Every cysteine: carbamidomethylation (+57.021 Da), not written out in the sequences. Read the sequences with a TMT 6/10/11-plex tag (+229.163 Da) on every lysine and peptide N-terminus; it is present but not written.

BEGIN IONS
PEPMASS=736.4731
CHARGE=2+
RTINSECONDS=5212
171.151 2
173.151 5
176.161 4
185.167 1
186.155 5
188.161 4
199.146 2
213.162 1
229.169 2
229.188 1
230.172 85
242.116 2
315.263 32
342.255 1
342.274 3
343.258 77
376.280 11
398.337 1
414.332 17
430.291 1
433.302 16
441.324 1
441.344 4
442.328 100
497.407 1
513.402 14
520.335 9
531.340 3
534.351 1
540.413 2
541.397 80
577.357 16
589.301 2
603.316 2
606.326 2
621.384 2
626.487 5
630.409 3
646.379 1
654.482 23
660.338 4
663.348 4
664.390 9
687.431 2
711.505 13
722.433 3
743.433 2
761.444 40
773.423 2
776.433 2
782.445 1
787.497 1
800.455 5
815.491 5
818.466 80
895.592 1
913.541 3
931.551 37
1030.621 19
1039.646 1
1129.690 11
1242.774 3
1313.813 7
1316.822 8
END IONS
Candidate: LVVIGPSGSGK, 99%
Modified residues: only the fixed ones
Calculated monoisotopic mass: 1470.9176 Da
Intensity explained: 89%
Bonds covered: 10 of 10
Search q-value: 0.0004
Protein match: ABC transporter related (Dhaf_1042, B8FZM8)
Residues: 30-40
Protein's organism: Desulfitobacterium hafniense
Measured neutral mass: 1470.932 Da
Explained peaks: 171.151: int VV-28; 185.167: int VI-28; 199.146: int VV; 213.162: int VI; 230.172: cleaved tag; 242.116: int GPS; 315.263: a1; 343.258: b1; 376.280: y1; 414.332: a2; 433.302: y2; 442.328: b2; 513.402: a3; 520.335: y3; 541.397: b3; 577.357: y4; 626.487: a4; 646.379: y5-18; 654.482: b4; 664.390: y5; 711.505: b5; 743.433: y6-18; 761.444: y6; 800.455: y7-18; 818.466: y7; 895.592: b7; 913.541: y8-18; 931.551: y8; 1030.621: y9; 1039.646: b9; 1129.690: y10

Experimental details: The sample material stems from Desulfitobacterium hafniense DCB-2. Proteins were subjected to digestion with trypsin. Run on Orbitrap Fusion Lumos, fragmented with HCD.